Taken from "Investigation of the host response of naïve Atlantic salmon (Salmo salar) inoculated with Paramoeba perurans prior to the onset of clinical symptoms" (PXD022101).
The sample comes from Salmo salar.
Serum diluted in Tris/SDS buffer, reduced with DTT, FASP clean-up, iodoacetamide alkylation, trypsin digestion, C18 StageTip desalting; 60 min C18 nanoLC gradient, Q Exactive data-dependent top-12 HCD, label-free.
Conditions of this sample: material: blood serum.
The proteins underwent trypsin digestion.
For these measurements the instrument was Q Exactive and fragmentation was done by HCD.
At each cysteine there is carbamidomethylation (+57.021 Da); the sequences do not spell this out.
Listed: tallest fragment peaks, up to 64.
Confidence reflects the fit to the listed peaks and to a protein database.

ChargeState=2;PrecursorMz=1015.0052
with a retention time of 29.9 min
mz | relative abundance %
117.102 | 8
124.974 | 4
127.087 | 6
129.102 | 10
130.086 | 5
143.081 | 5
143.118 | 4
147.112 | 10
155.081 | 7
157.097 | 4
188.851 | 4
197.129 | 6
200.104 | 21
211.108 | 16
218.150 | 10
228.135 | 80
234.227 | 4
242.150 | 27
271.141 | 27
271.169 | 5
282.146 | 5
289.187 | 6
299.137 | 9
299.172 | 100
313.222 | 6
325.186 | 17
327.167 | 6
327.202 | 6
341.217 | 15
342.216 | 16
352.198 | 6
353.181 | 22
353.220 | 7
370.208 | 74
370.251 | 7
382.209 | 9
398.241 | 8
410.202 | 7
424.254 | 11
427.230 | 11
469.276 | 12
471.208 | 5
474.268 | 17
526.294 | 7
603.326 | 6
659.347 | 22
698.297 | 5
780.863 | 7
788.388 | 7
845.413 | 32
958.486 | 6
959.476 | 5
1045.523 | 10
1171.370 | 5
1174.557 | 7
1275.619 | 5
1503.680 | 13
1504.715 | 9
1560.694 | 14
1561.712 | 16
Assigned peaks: y1 at 147.112, y2 at 218.150, y3 at 289.187, y5 at 474.268, y7 at 659.347, y8 at 788.388, y9 at 845.413, y10 at 958.486, y11 at 1045.523, y12 at 1174.557, y13 at 1275.619, y16^2 at 780.863, b2 at 228.135, b3 at 299.172, b4 at 370.208, b5 at 469.276, b6 at 526.294, y1-18 at 129.102, y1-17 at 130.086, b2-17 at 211.108, b3-17 at 282.146, b4-18 at 352.198, b4-17 at 353.181, a4 at 342.216, internal GP-28 at 127.087, internal AA at 143.081, internal GP at 155.081, internal VG at 157.097, internal QA at 200.104, internal AAV at 242.150, internal QAA at 271.141, internal AVGP at 325.186
Sequences that fit:
* VQAAVGPMTESLGEGQGQAAK (0.99)
Mods: none
Chemical formula: C84H141N25O31S
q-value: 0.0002
Organism: Salmo salar